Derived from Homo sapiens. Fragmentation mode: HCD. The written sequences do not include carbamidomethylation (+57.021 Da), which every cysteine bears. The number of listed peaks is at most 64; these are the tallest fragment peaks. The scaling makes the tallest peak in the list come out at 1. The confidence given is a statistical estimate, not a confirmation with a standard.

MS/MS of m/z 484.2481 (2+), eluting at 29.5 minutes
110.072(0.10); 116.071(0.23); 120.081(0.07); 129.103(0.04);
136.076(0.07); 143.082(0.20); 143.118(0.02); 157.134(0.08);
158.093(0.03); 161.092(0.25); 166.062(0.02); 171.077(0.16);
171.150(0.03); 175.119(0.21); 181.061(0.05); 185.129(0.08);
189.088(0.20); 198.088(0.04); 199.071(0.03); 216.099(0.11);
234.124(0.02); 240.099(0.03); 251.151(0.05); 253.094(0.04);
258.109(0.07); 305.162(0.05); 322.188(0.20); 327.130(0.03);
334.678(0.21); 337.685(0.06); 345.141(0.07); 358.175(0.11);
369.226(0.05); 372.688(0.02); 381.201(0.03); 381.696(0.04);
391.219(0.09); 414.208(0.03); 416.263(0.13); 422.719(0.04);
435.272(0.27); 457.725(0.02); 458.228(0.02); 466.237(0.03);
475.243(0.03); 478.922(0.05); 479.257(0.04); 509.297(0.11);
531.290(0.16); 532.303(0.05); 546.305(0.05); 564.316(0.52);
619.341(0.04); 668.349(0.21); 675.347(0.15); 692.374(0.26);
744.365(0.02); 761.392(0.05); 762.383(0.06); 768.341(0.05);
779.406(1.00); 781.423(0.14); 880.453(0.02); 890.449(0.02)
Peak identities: 120.081 [imm. F] | 158.093 [y1-NH3] | 161.092 [a2] | 171.077 [b2-H2O] | 175.119 [y1] | 189.088 [b2] | 198.088 [internal SQ-H2O] | 216.099 [internal SQ] | 258.109 [b3-H2O] | 305.162 [y2-NH3] | 322.188 [y2] | 327.130 [internal SQE-H2O] | 337.685 [y5-H2O²⁺] | 345.141 [internal SQE] | 381.201 [y6-H2O²⁺] | 381.696 [y6-NH3²⁺] | 435.272 [y3] | 458.228 [internal SQEI] | 475.243 [prec-H2O²⁺] | 546.305 [y4-H2O] | 564.316 [y4] | 675.347 [y5-NH3] | 692.374 [y5] | 761.392 [y6-H2O] | 762.383 [y6-NH3] | 779.406 [y6] | 880.453 [y7]
Suggested sequence: STSQEIFR (0.99)
Modified residues: none
Chemical formula: C41H66N12O15
Calculated mass: 966.4771 Da
Backbone bonds with an ion: 7 of 7
Protein match: Zinc finger protein 232 (ZNF232, Q9UNY5)
Protein positions: 72-79
Organism: Homo sapiens
Measured neutral mass: 966.482 Da
Stretches of unproven order: none